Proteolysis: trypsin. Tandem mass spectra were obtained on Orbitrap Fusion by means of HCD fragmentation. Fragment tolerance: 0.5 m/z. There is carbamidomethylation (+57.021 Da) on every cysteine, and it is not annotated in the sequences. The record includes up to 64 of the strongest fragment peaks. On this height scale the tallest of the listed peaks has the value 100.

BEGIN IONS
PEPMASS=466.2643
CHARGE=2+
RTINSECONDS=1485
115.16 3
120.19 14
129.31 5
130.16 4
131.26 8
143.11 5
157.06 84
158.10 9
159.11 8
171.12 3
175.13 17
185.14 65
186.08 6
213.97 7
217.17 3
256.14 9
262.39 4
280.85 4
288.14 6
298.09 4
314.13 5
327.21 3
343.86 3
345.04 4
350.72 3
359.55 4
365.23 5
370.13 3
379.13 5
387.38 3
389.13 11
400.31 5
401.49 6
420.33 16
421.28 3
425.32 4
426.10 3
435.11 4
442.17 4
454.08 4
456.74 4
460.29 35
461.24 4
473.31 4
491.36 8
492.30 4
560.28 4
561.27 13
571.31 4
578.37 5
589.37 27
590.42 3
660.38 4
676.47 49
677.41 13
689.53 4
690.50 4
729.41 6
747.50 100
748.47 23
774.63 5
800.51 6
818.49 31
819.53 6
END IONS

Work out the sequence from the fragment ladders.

The 2+ precursor ion, m/z 466.2643, has neutral mass 930.514 Da.

y series (read from the C-terminus; start 19.018, water plus a proton):
y1 175.13: +156.11 = R
y2 288.14: +113.01 = L/I
y3 389.13: +100.99 = T
y4 460.29: +71.16 = A
y5 589.37: +129.08 = E
y6 676.47: +87.10 = S
y7 747.50: +71.03 = A
y8 818.49: +70.99 = A
From: last y ion; to: whole peptide (MH+); difference: 113.03 = L/I

b ladder from the N-terminus, baseline proton = 1.007:
b2 185.14: +184.13 = maybe A + L/I, or P + S; order not shown
b3 256.14: +71.00 = A

Spectrum assigned to LAASEATIR (calc. 930.513 Da). The mass differences alone cannot distinguish L from I.

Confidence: 99%
What each peak is: 747.50: y7; 157.06: a2; 185.14: b2; 676.47: y6; 460.29: y4; 818.49: y8; 589.37: y5; 748.47: y7 M+1; 175.13: y1; 677.41: y6 M+1; 389.13: y3; 256.14: b3; 819.53: y8 M+1; 288.14: y2; 800.51: y8-H2O; 461.24: y4 M+1; 571.31: y5-H2O; 590.42: y5 M+1